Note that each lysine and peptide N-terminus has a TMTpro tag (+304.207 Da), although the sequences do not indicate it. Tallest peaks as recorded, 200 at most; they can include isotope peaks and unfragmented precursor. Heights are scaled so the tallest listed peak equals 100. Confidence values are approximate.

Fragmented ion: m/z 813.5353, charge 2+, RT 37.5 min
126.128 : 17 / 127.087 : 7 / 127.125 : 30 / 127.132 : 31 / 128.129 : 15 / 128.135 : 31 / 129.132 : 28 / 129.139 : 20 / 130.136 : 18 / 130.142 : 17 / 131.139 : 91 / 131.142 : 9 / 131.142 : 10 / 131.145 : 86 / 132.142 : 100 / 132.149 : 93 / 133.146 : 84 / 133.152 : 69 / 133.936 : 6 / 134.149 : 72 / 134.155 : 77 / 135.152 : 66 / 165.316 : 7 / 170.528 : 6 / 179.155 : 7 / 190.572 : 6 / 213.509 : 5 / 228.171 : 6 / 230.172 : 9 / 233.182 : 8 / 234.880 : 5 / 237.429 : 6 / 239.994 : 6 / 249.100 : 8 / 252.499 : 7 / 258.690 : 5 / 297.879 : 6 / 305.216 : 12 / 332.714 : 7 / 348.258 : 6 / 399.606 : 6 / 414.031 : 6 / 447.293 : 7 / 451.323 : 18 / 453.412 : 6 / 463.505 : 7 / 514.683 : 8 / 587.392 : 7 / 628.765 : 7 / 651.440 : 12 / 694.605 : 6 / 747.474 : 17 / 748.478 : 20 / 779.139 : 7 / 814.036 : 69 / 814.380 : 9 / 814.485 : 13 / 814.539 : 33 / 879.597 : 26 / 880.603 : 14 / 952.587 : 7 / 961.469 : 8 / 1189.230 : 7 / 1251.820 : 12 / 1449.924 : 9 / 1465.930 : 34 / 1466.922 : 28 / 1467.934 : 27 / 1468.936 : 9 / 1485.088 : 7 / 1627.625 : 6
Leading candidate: AAKPQAK (confidence 60%) / anything else (confidence 40%)
Peaks accounted for:
451.323  y1
747.474  y4
447.293  b2
879.597  b3
348.258  a1
305.216  intact tag
126.128  tag reporter
127.125  tag reporter
127.132  tag reporter
128.129  tag reporter
128.135  tag reporter
129.132  tag reporter
129.139  tag reporter
130.136  tag reporter
130.142  tag reporter
131.139  tag reporter
131.142  tag reporter
131.142  tag reporter
131.145  tag reporter
132.142  tag reporter
132.149  tag reporter
133.146  tag reporter
133.152  tag reporter
134.149  tag reporter
134.155  tag reporter
135.152  tag reporter
880.603  b3 13C

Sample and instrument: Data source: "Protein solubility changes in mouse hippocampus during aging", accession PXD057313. Sample organism: Mus musculus. Experimental condition: run type: fraction series; material: hippocampus; fraction: 15. Peptides were generated by digestion with trypsin. The instrument was Orbitrap Exploris 480, and the fragmentation method was HCD.